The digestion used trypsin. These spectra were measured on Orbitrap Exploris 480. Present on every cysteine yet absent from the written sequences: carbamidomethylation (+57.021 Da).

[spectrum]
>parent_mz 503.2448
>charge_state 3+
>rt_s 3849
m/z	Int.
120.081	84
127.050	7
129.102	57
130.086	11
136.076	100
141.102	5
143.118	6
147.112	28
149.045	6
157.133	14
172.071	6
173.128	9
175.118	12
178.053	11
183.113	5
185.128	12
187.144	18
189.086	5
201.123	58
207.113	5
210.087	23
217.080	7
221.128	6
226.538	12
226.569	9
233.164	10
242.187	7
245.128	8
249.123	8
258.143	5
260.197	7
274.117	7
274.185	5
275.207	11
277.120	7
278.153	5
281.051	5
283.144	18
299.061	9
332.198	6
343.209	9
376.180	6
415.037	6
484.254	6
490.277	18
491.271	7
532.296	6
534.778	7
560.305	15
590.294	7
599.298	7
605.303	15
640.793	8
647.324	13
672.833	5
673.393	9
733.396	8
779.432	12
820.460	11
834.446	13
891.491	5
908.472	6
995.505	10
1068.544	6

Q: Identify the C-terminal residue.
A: R (arginine).

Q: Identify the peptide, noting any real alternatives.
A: YFESFTKDFPAR
Certainty: almost certain

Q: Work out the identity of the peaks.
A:
ion	m/z
Imm-Y	136.076
Imm-F	120.081
y4	490.277
a2	283.144
y5	605.303
y7	834.446
y1	175.118
y3	343.209
y6	733.396
y10++	599.298
y10-H2O++	590.294
y9++	534.778
y9	1068.544
y11++	672.833

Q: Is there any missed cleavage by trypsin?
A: Yes; the enzyme missed 1, after K7.